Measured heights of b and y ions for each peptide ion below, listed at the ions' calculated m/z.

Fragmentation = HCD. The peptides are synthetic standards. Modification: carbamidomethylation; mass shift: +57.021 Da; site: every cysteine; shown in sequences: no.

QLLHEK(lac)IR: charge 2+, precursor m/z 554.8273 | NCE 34
175.119	30	y1
242.150	18	b2
288.203	9	y2
311.171	2	b5(2+)
355.234	7	b3
377.714	68	y5(2+)
434.256	25	y6(2+)
488.319	29	y3
490.798	6	y7(2+)
492.293	1	b4
617.362	84	y4
621.336	3	b5
754.421	100	y5
867.505	85	y6
934.536	1	b7
980.589	6	y7

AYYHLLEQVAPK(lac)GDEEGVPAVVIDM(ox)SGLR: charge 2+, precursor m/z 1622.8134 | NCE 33
175.119	23	y1
432.257	13	y4
535.230	86	b4
579.292	26	y5
648.314	100	b5
694.319	9	y6
761.398	43	b6
890.441	54	b7
906.471	19	y8
1018.499	55	b8
1117.568	38	b9
1173.630	25	y11
1188.605	36	b10

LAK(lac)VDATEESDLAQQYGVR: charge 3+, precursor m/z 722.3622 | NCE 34
175.119	40	y1
185.128	8	b2
274.187	6	y2
331.209	32	y3
385.245	46	b3
386.216	2	b7(2+)
411.217	4	y7(2+)
450.737	3	b8(2+)
484.313	14	b4
494.272	36	y4
599.340	11	b5
622.331	40	y5
670.377	14	b6
750.389	72	y6
771.425	8	b7
821.426	100	y7
900.467	16	b8
934.510	27	y8
1029.510	5	b9
1049.537	20	y9
1136.569	23	y10
1231.569	15	b11
1265.612	10	y11
1394.655	3	y12

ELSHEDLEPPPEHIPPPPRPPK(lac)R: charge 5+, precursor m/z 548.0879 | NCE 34
175.119	8	y1
243.134	3	b2
339.538	2	y8(3+)
371.889	10	y9(3+)
455.270	3	y11(3+)
460.277	10	y7(2+)
467.225	1	b4
508.804	19	y8(2+)
530.635	11	y13(3+)
541.927	1	b14(3+)
557.330	100	y9(2+)
562.986	73	y14(3+)
569.341	3	y4
595.337	48	y15(3+)
596.267	1	b5
613.872	9	y10(2+)
682.401	6	y11(2+)
711.294	12	b6
746.923	3	y12(2+)
795.449	27	y13(2+)
824.378	11	b7
843.976	6	y14(2+)
919.547	2	y7
953.421	6	b8
1016.600	1	y8
1113.653	5	y9

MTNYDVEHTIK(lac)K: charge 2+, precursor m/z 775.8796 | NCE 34
147.113	30	y1
233.095	39	b2
347.138	37	b3
347.229	100	y2
460.313	22	y3
463.769	4	y7(2+)
510.202	7	b4
521.282	4	y8(2+)
546.227	2	b9(2+)
561.361	39	y4
602.814	15	y9(2+)
625.229	13	b5
659.836	19	y10(2+)
698.420	55	y5
710.359	25	y11(2+)
724.297	4	b6
827.462	49	y6
853.340	3	b7
926.531	41	y7
990.399	6	b8
1041.557	78	y8
1091.446	12	b9
1204.621	42	y9
1318.664	34	y10
1404.646	5	b11
1419.711	10	y11

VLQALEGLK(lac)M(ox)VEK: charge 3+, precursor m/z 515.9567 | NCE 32
147.113	71	y1
213.160	41	b2
261.633	3	y4(2+)
276.155	21	y2
341.218	41	b3
361.691	22	y5(2+)
375.224	29	y3
412.255	44	b4
418.233	30	y6(2+)
446.744	10	y7(2+)
522.259	57	y4
525.340	19	b5
567.807	2	y9(2+)
586.323	3	b10(2+)
635.857	3	b11(2+)
654.382	4	b6
700.379	6	b12(2+)
711.404	11	b7
722.375	100	y5
824.488	2	b8
835.459	6	y6
892.481	49	y7
1021.523	30	y8
1024.604	2	b9
1134.608	9	y9
1205.645	6	y10

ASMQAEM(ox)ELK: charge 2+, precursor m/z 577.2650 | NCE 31
147.113	100	y1
159.076	41	b2
260.197	22	y2
290.117	15	b3
389.239	29	y3
418.175	19	b4
498.230	20	y8(2+)
536.275	42	y4
541.746	22	y9(2+)
665.317	26	y5
736.355	66	y6
864.413	22	y7
995.454	2	y8
1007.417	6	b9

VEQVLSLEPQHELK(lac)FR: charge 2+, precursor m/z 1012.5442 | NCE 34
175.119	42	y1
229.118	22	b2
357.177	70	b3
456.245	13	b4
635.388	9	y4
728.383	12	y11(2+)
901.489	10	y6
1029.548	7	y7
1126.600	100	y8
1255.643	31	y9
1368.727	14	y10
1455.759	36	y11
1568.843	30	y12

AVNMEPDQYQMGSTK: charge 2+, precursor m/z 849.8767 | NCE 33
147.113	6	y1
171.113	18	b2
248.160	2	y2
285.156	52	b3
335.193	2	y3
392.214	10	y4
416.196	6	b4
523.254	14	y5
545.239	3	b5
577.761	8	y10(2+)
651.313	8	y6
814.358	11	y14(2+)
814.376	11	y7
942.435	8	y8
1057.462	7	y9
1154.515	100	y10
1283.557	12	y11
1414.598	6	y12
1528.641	3	y13

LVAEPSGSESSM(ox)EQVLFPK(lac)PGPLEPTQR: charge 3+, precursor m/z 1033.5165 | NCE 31
175.119	32	y1
213.160	22	b2
284.197	19	b3
404.225	1	y3
413.239	38	b4
420.732	10	y7(2+)
497.769	20	y9(2+)
501.278	38	y4
597.324	5	b6
597.828	4	y10(2+)
630.321	10	y5
646.354	23	y11(2+)
654.346	10	b7
719.888	22	y12(2+)
840.457	4	y7
870.420	15	b9
897.479	4	y8
994.532	100	y9
1071.549	4	y18(2+)
1101.535	2	b20(2+)
1191.520	8	b12
1194.648	1	y10
1235.115	2	b23(2+)
1291.700	70	y11
1320.562	2	b13
1438.769	8	y12
1448.621	8	b14
1547.689	1	b15
1660.773	3	b16

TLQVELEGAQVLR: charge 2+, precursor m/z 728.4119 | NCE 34
175.119	67	y1
215.139	50	b2
288.203	17	y2
343.198	46	b3
387.271	7	y3
442.266	12	b4
515.330	10	y4
586.367	10	y5
643.389	81	y6
772.431	71	y7
885.515	70	y8
1014.558	100	y9
1113.626	79	y10
1241.685	30	y11

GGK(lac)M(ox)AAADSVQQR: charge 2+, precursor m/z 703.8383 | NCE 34
175.119	100	y1
315.166	46	b3
431.236	13	y3
617.337	27	y5
732.363	24	y6
803.401	39	y7
874.438	31	y8
945.475	34	y9
1092.510	14	y10

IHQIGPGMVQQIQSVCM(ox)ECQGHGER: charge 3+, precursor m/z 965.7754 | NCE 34
175.119	48	y1
251.150	100	b2
304.162	9	y2
361.183	25	y3
379.209	88	b3
492.293	17	b4
498.242	9	y4
549.314	12	b5
555.263	19	y5
595.311	9	b11(2+)
683.322	12	y6
834.429	20	b8
933.497	22	b9
1061.556	11	b10
1189.615	7	b11